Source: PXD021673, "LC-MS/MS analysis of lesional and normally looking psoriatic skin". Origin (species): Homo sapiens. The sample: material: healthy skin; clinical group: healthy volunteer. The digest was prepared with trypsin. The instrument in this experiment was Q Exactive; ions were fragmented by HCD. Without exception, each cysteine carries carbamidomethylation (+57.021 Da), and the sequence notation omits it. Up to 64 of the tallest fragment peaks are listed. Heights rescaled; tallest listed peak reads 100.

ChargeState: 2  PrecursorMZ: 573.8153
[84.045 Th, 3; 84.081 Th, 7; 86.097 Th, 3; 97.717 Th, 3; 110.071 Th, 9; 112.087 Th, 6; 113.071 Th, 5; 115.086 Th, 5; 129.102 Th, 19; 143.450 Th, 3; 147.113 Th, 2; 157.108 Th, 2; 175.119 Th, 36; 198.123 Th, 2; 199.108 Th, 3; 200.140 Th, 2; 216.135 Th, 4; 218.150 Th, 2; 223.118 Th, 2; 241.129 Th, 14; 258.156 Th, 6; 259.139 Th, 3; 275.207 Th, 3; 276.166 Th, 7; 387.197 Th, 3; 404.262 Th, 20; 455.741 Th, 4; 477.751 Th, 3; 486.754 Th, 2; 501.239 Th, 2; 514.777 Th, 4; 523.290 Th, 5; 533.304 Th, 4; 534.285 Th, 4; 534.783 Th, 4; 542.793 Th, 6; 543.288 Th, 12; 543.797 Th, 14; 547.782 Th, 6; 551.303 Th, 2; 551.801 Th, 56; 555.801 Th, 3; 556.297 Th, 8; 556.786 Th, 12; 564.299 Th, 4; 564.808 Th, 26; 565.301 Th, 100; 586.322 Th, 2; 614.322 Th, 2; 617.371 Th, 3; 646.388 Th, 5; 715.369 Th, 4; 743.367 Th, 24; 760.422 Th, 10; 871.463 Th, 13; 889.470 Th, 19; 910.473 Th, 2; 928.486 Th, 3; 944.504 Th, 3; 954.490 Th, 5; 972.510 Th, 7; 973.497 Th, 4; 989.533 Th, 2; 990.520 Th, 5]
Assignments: 84.045 [Imm-E-H2O], 84.081 [Imm-K-NH3], 86.097 [Imm-L/I], 112.087 [Imm-R-NH3], 157.108 [y1-H2O], 175.119 [y1], 241.129 [b2-NH3], 258.156 [b2], 259.139 [y2-NH3], 276.166 [y2], 387.197 [b3], 404.262 [y3], 477.751 [b8-H2O²⁺], 486.754 [b8²⁺], 501.239 [b4], 514.777 [y8-NH3²⁺], 523.290 [y8²⁺], 533.304 [y4], 564.808 [p-H2O²⁺], 565.301 [p-NH3²⁺], 614.322 [b5], 646.388 [y5], 715.369 [a6], 743.367 [b6], 760.422 [y6], 871.463 [b7], 889.470 [y7], 954.490 [b8-H2O], 972.510 [b8]
Peptide: TRENLEKTR - confident
Modified residues: none
Elemental formula: C46H83N17O17
Explained intensity: 61%
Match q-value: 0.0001
Protein's organism: Homo sapiens
Observed mass: 1145.616 Da